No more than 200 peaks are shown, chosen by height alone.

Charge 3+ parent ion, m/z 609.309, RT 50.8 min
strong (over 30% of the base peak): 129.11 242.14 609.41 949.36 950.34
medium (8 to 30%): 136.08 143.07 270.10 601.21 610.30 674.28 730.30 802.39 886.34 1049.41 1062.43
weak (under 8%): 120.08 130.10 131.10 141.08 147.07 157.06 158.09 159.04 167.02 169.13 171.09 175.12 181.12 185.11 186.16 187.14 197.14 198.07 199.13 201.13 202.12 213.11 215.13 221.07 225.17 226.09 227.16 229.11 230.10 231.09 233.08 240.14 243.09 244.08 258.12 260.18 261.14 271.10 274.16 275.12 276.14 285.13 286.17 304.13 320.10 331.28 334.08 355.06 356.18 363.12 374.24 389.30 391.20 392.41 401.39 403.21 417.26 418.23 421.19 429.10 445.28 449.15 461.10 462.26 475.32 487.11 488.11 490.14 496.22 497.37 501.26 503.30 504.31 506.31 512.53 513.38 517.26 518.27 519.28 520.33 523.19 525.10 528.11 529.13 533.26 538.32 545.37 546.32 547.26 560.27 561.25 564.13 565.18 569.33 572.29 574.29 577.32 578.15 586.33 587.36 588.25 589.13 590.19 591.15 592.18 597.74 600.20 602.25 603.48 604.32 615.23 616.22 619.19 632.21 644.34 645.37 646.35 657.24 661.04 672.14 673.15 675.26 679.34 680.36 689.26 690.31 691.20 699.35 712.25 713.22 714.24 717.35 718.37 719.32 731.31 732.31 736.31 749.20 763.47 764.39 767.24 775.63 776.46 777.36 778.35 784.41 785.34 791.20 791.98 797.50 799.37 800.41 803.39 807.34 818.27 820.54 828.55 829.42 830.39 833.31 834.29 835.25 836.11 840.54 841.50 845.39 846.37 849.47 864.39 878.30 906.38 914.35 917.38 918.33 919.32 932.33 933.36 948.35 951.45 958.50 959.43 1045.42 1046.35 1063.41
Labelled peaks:
* 120.08 = imm. F
* 175.12 = y1
* 274.16 = y2
* 276.14 = b2
* 517.26 = y4
* 518.27 = y4 13C
* 588.25 = y5
* 689.26 = y6
* 690.31 = y6 13C
* 802.39 = y7
* 803.39 = y7 13C
* 917.38 = y8
* 918.33 = y8 13C
Shortlist:
1. KFDDFQKDLTANEVR	0.99
Modified residues: none; Chemical formula: C80H124N22O27; Calculated mass: 1824.9006 Da; Matched intensity: 8%; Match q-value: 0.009; Order taken from the database: K1-F2, D3-K7, N12-E13

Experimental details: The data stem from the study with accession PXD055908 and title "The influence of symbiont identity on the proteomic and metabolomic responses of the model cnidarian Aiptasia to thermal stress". Derived from Exaiptasia diaphana. Sample details: material: host tissue fraction (symbionts removed). Protein cleavage by trypsin. Spectra were recorded on Orbitrap Fusion Lumos using HCD fragmentation. MS2 resolution: low (0.5 m/z tolerance).